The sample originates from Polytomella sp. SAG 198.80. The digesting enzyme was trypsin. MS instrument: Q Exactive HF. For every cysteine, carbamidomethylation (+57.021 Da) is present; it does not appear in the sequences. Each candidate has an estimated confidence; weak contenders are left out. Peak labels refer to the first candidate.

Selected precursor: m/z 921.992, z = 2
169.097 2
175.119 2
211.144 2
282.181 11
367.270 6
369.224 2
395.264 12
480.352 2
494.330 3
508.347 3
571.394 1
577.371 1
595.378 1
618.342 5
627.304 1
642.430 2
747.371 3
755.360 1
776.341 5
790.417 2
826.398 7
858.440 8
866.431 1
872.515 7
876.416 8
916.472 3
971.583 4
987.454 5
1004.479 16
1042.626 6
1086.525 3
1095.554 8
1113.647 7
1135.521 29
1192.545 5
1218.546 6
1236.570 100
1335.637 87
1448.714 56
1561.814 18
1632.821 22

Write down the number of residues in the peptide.
Its length is 17 residues.

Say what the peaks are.
175.119 y1, 618.342 y6, 747.371 y7, 876.416 y8, 1004.479 y9, 1135.521 y10, 1236.570 y11, 1335.637 y12, 1448.714 y13, 1561.814 y14, 211.144 b2, 282.181 b3, 395.264 b4, 508.347 b5, 987.454 y9-NH3, 1218.546 y11-H2O, 367.270 a4, 480.352 a5, 169.097 internal-PA, 494.330 internal-PALLV, 595.378 internal-PALLVT

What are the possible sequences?
IPALLVTMQEEMLGAAR
Reliability: firm
Competing matches: none

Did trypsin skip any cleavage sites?
Count: 0.

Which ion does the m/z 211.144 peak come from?
The peak at m/z 211.144 is the ion b2, which here means the first 2 residues (IP), charge 1+.

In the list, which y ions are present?
y1, y6, y7, y8, y9, y10, y11, y12, y13 and y14.

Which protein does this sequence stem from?
proline--tRNA ligase (PPAR00522_LOCUS13605, A0A7S0V630, Polytomella parva), residues 444 to 460.